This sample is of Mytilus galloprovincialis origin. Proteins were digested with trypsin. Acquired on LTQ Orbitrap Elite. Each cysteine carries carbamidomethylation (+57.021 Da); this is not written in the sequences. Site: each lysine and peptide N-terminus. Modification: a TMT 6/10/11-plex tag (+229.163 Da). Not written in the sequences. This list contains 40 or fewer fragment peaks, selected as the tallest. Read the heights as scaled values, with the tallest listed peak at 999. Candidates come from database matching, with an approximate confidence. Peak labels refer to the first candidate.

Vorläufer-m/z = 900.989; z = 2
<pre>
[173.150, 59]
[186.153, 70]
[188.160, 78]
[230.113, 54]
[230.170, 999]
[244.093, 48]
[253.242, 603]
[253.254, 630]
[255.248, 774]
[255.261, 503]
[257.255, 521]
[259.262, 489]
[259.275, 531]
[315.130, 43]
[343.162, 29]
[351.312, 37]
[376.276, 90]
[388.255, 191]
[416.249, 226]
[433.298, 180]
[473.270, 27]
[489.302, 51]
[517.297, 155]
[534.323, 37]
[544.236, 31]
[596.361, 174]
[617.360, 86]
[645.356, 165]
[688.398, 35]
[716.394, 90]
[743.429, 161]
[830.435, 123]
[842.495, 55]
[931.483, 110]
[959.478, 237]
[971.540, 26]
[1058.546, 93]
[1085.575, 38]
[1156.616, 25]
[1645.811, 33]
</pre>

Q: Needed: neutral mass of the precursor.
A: The m/z less the proton mass (1.00728), all multiplied by 2, is 1799.963 Da.

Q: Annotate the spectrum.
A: y1 +K = 376.276; y2 +G = 433.298; y3 +Y = 596.361; y4 +F = 743.429; y5 +V = 842.495; y6 +E = 971.540; y7 +N = 1085.575; y8 +A = 1156.616; b1 +W = 416.249; b2 +T = 517.297; b3 +Q = 645.356; b4 +A = 716.394; b5 +N = 830.435; b6 +E = 959.478; b7 +V = 1058.546; a1 = 388.255; a2 = 489.302; a3 = 617.360; a4 = 688.398; a6 = 931.483; internal ANE = 315.130; internal NEV = 343.162; intact tag = 230.170

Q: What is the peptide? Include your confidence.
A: WTQANEVFYGK
Estimated probability: 99%

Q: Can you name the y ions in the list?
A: y1, y2, y3, y4, y5, y6, y7 and y8.